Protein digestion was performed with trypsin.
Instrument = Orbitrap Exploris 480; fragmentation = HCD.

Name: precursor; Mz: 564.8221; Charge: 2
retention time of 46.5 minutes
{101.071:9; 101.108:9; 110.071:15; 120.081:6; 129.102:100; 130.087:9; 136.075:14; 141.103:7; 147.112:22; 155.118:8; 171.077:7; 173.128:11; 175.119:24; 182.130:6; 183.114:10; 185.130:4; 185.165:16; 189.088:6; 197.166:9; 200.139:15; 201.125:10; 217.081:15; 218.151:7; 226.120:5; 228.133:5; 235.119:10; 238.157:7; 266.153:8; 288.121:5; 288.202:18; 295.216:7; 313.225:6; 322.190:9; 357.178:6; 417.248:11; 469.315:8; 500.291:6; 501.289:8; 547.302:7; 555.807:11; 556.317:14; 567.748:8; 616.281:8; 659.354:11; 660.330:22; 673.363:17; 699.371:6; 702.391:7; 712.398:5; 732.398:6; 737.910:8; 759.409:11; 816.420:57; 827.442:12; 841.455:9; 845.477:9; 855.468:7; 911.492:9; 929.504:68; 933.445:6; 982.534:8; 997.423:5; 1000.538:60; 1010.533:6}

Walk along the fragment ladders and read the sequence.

Precursor m/z 564.8221 at 2+ works out to 1127.630 Da neutral mass.

y series, read from the C-terminus, beginning at water plus a proton (19.018):
y1 175.119: +156.101 = R
y2 288.202: +113.083 = L/I
y3 417.248: +129.046 = E
y5 660.330: +243.082 = possibly D + Q, or E + N, or G + W
y6 759.409: +99.079 = V
y7 816.420: +57.011 = G
y8 929.504: +113.084 = L/I
y9 1000.538: +71.034 = A
Gap between the last y ion and the whole peptide (MH+): 128.10 = K

We read the b series from the N-terminus, starting from a proton (1.007):
b2 200.139: +199.132 = possibly A + K
b3 313.225: +113.086 = L/I
b ion 469.315: +156.090 = possibly R, or G + V
b ion 712.398: +243.083 = possibly D + Q, or E + N, or G + W
End of the b ladder to MH+ - H2O: 398.23 = an unread stretch

Sequence with mass gaps: KALGV(243.083 Da)ELR. Each L may be isoleucine.

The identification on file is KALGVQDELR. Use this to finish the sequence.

QD accounts for the 243.083 gap (calc. 243.086).
Total: 1127.630 Da calculated, 1127.630 Da from the precursor.

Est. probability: 0.99
Ions assigned:
mz,ion
101.07,Q immonium
101.11,a1
175.12,y1
182.13,b2-H2O
183.11,b2-NH3
185.13,int. AL
200.14,b2
228.13,int. VQ
288.20,y2
295.22,b3-H2O
313.23,b3
417.25,y3
469.32,b5
660.33,y5
712.40,b7
759.41,y6
816.42,y7
911.49,y8-H2O
929.50,y8
982.53,y9-H2O
1000.54,y9